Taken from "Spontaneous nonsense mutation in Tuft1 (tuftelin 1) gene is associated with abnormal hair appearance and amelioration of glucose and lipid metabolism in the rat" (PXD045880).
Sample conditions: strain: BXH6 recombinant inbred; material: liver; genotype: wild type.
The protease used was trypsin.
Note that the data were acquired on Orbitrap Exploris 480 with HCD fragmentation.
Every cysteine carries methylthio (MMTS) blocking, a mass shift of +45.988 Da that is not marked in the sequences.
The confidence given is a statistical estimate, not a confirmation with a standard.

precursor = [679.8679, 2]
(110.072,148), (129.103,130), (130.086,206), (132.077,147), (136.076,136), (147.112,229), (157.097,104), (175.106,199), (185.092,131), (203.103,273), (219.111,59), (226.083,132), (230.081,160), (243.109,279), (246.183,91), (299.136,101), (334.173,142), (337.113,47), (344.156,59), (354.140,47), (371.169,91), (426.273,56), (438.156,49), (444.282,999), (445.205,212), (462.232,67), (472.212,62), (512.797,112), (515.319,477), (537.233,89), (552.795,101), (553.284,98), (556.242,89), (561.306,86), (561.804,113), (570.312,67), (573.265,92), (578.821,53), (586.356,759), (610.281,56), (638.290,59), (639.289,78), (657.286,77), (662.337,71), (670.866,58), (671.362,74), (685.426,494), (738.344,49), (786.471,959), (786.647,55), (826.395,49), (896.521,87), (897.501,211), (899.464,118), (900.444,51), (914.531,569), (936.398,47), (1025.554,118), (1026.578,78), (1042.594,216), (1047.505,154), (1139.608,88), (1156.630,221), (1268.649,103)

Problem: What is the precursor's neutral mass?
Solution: Evaluating 2 × (m/z − 1.00728) gives 1357.721 Da.

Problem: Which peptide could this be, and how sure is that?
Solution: TTNQQTVAAPTVK - 99%

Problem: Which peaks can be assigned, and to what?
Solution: y1-H2O (129.103); y1-NH3 (130.086); y1 (147.112); a2 (175.106); b2-H2O (185.092); b2 (203.103); NQ internal (243.109); y2 (246.183); b3-H2O (299.136); TNQ internal (344.156); NQQ internal (371.169); y4-H2O (426.273); y4 (444.282); b4 (445.205); TNQQ internal (472.212); y10-H2O^2 (512.797); y5 (515.319); b5-NH3 (556.242); y11-NH3^2 (570.312); b5 (573.265); y11^2 (578.821); y6 (586.356); b6-NH3 (657.286); parent-H2O^2 (670.866); parent-NH3^2 (671.362); y7 (685.426); y8 (786.471); y9-H2O (896.521); y9-NH3 (897.501); y9 (914.531); y10-NH3 (1025.554); y10 (1042.594); y11-NH3 (1139.608); y11 (1156.630)

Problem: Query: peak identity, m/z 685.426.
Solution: It is y7 at m/z 685.426: the last 7 residues (VAAPTVK), charge 1+.